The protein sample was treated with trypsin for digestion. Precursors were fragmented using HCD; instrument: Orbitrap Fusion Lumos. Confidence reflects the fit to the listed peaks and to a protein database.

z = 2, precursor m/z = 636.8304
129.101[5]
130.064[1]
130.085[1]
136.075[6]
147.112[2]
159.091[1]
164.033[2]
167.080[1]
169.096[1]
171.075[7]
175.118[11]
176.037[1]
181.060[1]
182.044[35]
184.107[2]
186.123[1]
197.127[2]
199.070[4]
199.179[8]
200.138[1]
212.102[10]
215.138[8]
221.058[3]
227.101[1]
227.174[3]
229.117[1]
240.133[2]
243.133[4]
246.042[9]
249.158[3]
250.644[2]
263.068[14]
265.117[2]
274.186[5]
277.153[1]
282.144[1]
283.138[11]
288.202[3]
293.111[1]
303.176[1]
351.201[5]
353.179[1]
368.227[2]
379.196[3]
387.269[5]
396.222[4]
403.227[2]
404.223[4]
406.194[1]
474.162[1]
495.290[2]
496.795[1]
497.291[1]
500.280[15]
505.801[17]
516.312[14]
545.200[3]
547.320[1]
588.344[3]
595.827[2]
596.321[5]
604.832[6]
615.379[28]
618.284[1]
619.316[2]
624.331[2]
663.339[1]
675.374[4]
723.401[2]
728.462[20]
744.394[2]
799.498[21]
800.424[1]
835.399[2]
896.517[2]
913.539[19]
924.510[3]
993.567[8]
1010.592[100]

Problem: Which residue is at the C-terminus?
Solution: R, that is, arginine.

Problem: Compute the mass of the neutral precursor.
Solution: By the relation M = (m/z − 1.00728) × 2, M is 1271.646 Da.

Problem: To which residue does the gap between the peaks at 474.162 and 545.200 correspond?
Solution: The separation is 71.038, consistent with alanine (A) at residue mass 71.037.

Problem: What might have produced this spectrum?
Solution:
* DM[Oxidation]PNALVEVLR (prob. 99%)

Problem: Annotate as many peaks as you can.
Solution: 175.118 (y1); 184.107 (PN-CO internal); 199.070 (b2-CH4SO); 212.102 (PN internal); 229.117 (VE internal); 263.068 (b2); 283.138 (PNA internal); 288.202 (y2); 387.269 (y3); 396.222 (PNAL internal); 474.162 (b4); 495.290 (PNALV internal); 496.795 (y9-H2O++); 497.291 (y9-NH3++); 505.801 (y9++); 516.312 (y4); 545.200 (b5); 604.832 (precursor-CH4SO++); 615.379 (y5); 624.331 (PNALVE internal); 728.462 (y6); 799.498 (y7); 896.517 (y8-NH3); 913.539 (y8); 993.567 (y9-NH3); 1010.592 (y9)